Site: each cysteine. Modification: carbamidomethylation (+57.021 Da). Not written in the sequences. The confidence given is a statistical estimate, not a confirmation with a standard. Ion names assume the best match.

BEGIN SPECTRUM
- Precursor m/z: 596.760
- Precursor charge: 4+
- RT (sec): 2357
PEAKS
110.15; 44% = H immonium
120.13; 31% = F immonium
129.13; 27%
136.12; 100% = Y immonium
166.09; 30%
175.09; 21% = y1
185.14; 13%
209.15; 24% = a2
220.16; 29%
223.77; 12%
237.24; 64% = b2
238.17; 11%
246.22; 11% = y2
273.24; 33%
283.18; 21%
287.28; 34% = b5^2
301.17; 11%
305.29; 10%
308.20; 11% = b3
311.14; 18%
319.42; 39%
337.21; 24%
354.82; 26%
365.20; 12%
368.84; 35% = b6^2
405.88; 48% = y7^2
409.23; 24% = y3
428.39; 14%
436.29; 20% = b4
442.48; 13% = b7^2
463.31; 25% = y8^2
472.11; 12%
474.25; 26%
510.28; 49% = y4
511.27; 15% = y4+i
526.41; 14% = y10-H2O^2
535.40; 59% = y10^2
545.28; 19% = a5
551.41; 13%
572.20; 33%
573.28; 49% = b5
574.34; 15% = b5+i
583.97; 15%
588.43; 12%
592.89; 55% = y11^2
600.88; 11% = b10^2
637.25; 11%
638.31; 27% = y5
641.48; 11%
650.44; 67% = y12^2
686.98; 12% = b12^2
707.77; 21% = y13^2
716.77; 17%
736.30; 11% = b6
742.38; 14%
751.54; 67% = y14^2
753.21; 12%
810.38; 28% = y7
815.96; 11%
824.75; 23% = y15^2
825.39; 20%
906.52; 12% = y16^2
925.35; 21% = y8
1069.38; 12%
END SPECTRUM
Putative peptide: VHAQHYFSDDN[+0.9840]GSDGDKTYAR
Confidence: near certain, 98%
Theoretical neutral mass: 2383.0101 Da
Share of listed intensity explained: 66%
Backbone bonds with an ion: 18 of 20
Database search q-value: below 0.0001
Observed mass: 2383.011 Da

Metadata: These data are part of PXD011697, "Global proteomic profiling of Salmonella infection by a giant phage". The sample is from Salmonella phage SPN3US. Recorded for this sample: material: cells; medium: M9CA medium with glucose. Protease: trypsin. The experiment used Orbitrap Fusion Lumos as its mass spectrometer. Low-resolution MS/MS; allow 0.5 m/z on fragment masses.